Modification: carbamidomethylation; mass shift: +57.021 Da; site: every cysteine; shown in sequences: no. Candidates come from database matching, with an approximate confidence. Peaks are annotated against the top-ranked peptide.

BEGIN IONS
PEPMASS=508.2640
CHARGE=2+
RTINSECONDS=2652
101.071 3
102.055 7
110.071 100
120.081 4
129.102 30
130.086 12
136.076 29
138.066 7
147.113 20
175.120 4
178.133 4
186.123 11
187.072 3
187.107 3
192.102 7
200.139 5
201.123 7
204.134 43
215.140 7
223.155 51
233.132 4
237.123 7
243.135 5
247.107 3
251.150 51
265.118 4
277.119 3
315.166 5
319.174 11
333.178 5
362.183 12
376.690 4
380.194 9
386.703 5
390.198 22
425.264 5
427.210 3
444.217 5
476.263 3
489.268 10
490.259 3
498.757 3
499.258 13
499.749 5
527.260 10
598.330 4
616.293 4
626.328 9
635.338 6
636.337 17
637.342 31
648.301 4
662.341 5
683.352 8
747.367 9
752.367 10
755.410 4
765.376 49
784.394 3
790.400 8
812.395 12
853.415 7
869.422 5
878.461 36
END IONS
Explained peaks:
- Imm-H, 110.071
- a2, 223.155
- b2, 251.150
- y7, 765.376
- y2, 204.134
- y8, 878.461
- y1-H2O, 129.102
- y4, 390.198
- y1, 147.113
- y6, 636.337
- parent-H2O++, 499.258
- b3-H2O, 362.183
- y1-NH3, 130.086
- b7, 812.395
- y2-H2O, 186.123
- y5, 489.268
- b4, 527.260
- b3, 380.194
- y7-H2O, 747.367
- b5, 626.328
- b6, 683.352
- int LE-CO, 215.140
- Imm-E, 102.055
- y3-H2O, 315.166
- y3, 333.178
- b8, 869.422
- parent-NH3++, 499.749
- int LE, 243.135
- Imm-F, 120.081
- a7, 784.394
- int GE, 187.072
- y2-NH3, 187.107
- int EF, 277.119
Peptide: HLEFVGEGK (very high, 99%)
Matched intensity: 74% | Bonds covered: 8 of 8 | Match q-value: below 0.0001 | Observed mass: 1014.513 Da

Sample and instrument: Protease for the digest: trypsin. Instrument: Orbitrap Exploris 480; fragmentation: HCD.